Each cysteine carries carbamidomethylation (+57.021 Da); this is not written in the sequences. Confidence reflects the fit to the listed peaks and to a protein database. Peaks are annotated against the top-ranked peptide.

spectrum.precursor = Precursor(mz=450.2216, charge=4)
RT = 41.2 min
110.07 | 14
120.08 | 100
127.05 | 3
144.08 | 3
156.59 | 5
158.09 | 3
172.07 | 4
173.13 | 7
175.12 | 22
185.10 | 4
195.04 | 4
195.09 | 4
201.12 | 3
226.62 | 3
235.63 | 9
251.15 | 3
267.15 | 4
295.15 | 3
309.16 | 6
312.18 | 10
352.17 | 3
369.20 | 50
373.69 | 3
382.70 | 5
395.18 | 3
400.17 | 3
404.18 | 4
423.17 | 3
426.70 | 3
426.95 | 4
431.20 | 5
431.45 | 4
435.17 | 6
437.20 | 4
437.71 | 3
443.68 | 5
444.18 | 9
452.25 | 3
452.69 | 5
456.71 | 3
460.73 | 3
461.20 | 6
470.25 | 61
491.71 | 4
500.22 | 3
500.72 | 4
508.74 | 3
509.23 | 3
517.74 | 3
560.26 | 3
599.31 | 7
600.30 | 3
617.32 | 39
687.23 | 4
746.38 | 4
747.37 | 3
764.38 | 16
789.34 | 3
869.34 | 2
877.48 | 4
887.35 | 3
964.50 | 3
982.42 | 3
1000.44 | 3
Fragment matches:
ion	m/z
y1 +R	175.12
y2 +H	312.18
y2^2+	156.59
y3 +G	369.20
y3^2+	185.10
y4 +T	470.25
y4^2+	235.63
y5 +F	617.32
y5^2+	309.16
y6 +F	764.38
y6^2+	382.70
y7 +L	877.48
y8 +S	964.50
b2 +NG	172.07
b9^2+	461.20
b10^2+ +L	517.74
y1-17	158.09
y2-17	295.15
y3-17	352.17
y4-18^2+	226.62
y5-18	599.31
y6-18	746.38
y6-18^2+	373.69
b9-17^2+	452.69
b10-18^2+	508.74
b10-17^2+	509.23
a2	144.08
internal LS-28	173.13
internal GH	195.09
internal LS	201.12
internal HL	251.15
immonium H	110.07
immonium F	120.08
What it could be:
1. NGGSMHHLSLFFTGHR, probability 99%
PTMs: none; Chemical formula: C79H116N26O21S; Monoisotopic mass: 1796.8529 Da; Error: +2.4 ppm; Bonds covered: 9 of 15; From protein: Regulator of G-protein signaling 3 (RGS3, P49796); Location: 989-1004; Residues whose order the peaks leave open: N1-G2, G3-L8

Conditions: Species of origin: Homo sapiens. Proteins were cut into peptides with trypsin. The spectra were recorded with HCD fragmentation.